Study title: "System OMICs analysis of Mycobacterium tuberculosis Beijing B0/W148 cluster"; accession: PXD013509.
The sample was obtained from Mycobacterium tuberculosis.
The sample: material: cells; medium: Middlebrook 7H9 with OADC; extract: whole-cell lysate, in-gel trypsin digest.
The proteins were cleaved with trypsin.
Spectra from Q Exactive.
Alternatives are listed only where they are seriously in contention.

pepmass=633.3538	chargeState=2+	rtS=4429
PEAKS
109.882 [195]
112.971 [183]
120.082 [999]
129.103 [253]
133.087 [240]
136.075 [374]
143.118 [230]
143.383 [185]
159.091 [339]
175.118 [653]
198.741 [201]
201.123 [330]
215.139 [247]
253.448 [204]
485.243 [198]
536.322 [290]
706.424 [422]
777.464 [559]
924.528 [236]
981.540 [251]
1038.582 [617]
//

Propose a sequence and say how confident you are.
GGLGGFAGLFTLR
Estimated confidence: near certain

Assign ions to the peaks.
120.08 = Imm-F | 175.12 = y1 | 215.14 = internal TL | 536.32 = y4 | 706.42 = y6 | 777.46 = y7 | 924.53 = y8 | 981.54 = y9 | 1038.58 = y10

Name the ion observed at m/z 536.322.
That's y4 at m/z 536.322, in other words the last 4 residues (FTLR), charge 1+.